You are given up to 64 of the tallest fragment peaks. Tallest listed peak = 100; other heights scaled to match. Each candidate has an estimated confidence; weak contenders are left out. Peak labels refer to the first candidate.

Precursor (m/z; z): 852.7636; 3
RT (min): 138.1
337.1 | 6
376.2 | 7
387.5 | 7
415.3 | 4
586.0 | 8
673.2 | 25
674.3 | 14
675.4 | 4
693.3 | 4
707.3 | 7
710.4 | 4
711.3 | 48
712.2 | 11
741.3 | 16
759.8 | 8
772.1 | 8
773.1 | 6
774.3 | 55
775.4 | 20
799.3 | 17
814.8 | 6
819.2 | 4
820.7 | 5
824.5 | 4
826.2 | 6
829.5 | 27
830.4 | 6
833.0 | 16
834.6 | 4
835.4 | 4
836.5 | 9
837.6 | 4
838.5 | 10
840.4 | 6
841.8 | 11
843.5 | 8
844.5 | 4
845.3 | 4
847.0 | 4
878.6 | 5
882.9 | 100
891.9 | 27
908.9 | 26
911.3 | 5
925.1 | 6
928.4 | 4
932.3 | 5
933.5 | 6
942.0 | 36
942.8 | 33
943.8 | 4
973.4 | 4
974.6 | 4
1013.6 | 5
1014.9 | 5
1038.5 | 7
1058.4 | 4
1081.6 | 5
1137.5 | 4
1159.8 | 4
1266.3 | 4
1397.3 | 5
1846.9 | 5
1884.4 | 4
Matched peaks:
m/z 376.2: y1
m/z 415.3: b8++
m/z 693.3: y4-H2O
m/z 710.4: y10++
m/z 711.3: y4
m/z 712.2: y4 13C
m/z 741.3: b15-NH3++ or b15-H2O++
m/z 772.1: b7
m/z 824.5: y5
m/z 829.5: b8
m/z 830.4: b8 13C
m/z 847.0: prec-H2O+++
m/z 911.3: y6
m/z 1058.4: y7
m/z 1137.5: b12
m/z 1159.8: y8
Peptide: GRGQGNW[+15.9949]GPPGGEMTFSIPTHK[+229.1629] 40% or GRGQGNWGPPGGEM[+15.9949]TFSIPTHK[+229.1629] 10% or another sequence or form 50%
Precursor neutral mass: 2555.269 Da

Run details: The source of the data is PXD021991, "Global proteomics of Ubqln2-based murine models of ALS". The study's record names Homo sapiens and Mus musculus. The sample: material: hippocampus; tmt channels: Ubqln2 knockout and wild type littermates mixed; method: TMT10-plex SPS-MS3, Orbitrap Fusion; fraction: 12. The proteins had been digested by trypsin. Ion dissociation was performed by CID. Fragment masses are of low resolution, good to about 0.5 m/z.